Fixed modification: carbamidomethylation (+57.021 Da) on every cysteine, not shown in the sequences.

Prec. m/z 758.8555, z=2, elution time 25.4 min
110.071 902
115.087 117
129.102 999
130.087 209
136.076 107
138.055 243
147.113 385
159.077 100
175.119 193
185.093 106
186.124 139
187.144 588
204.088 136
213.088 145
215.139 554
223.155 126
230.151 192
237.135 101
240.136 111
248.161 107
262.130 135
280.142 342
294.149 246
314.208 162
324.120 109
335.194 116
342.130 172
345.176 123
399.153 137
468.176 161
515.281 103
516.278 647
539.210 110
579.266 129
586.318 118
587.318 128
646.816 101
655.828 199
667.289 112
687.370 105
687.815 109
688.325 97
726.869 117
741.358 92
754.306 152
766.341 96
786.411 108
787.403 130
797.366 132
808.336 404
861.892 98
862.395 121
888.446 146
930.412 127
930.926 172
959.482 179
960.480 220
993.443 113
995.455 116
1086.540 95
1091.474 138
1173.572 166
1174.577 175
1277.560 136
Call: AAHSEGNVTAGLDM[Oxidation]K
Probability: 0.99
Runners-up: none close
Share of listed intensity explained: 39%
Cleavages seen: 7 of 14
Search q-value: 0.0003
Protein match: T-complex protein 1 subunit beta (CCT2, A0A5F9DM38)
Location: 508-522
Protein's organism: Oryctolagus cuniculus
Precursor neutral mass: 1515.696 Da
Order taken from the database: S4-N7, T9-G11, L12-D13
Peak identities:
110.07	immonium H
115.09	a2+
129.10	y1-H2O+
130.09	y1-NH3+
147.11	y1+
230.15	y2-CH4SO+
262.13	b3-H2O+
280.14	b3+
294.15	y2+
345.18	y3-CH4SO+
515.28	y5-CH4SO+
586.32	y6-CH4SO+
667.29	b7+
687.37	y7-CH4SO+
687.82	y13++
766.34	b8+
995.46	b11+
1086.54	y11-CH4SO+
1173.57	y12-CH4SO+
1174.58	y12-CH4SO+ M+1

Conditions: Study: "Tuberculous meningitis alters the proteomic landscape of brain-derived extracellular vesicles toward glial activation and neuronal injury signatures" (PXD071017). The sample material stems from Oryctolagus cuniculus. The sample: material: brain-derived extracellular vesicles. Protein digestion was performed with trypsin. The instrument used was Orbitrap Exploris 240.